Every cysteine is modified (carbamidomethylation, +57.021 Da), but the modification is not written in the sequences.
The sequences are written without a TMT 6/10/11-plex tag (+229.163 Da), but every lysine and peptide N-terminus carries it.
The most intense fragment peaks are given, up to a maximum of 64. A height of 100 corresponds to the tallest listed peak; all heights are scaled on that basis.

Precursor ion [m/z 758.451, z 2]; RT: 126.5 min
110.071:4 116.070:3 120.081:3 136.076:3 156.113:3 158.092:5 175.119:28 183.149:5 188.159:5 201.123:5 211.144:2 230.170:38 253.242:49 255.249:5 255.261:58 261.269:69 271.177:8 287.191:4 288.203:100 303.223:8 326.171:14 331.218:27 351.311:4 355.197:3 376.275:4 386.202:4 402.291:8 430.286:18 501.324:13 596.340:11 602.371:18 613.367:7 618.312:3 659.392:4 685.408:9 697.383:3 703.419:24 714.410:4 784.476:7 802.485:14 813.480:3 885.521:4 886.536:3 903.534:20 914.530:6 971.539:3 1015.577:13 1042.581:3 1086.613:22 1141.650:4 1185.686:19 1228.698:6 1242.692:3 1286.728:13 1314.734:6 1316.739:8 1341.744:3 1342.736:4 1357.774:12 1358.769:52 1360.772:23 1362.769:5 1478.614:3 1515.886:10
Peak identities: {"175.12": "y1 +R", "288.20": "y2 +L", "613.37": "y5 +PLD", "714.41": "y6 +T", "813.48": "y7 +V", "914.53": "y8 +T", "1015.58": "y9 +T", "1086.61": "y10 +A", "1185.69": "y11 +V", "331.22": "b1 +T", "430.29": "b2 +V", "501.32": "b3 +A", "602.37": "b4 +T", "703.42": "b5 +T", "802.49": "b6 +V", "903.53": "b7 +T", "1228.70": "b10 +PLD", "158.09": "y1-NH3", "271.18": "y2-NH3", "386.20": "y3-NH3", "596.34": "y5-NH3", "697.38": "y6-NH3", "685.41": "b5-H2O", "784.48": "b6-H2O", "885.52": "b7-H2O", "303.22": "a1", "402.29": "a2", "1515.89": "p", "183.15": "internal PL-CO", "201.12": "internal TV", "211.14": "internal PL", "326.17": "internal PLD", "230.17": "intact tag"}
Call: TVATTVTPLDLR
Match probability: 99%
Modified residues: only the fixed ones
Monoisotopic mass: 1514.8871 Da
Matched intensity: 57%
Cleavages seen: 9 of 11
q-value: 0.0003
Organism: Mytilus galloprovincialis
Observed mass: 1514.887 Da
Order not shown by the fragments: P8-D10

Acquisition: The biological material was derived from Mytilus galloprovincialis. Sample details: run type: fraction series; material: gills; mixed conditions: control, solvent control (acetone) and TDCPP 10 µg/L at 7 and 28 days; extract: high pH reversed-phase peptide fraction; fraction: fraction 5. Digestion of the proteins employed trypsin. The spectra were recorded on LTQ Orbitrap Elite.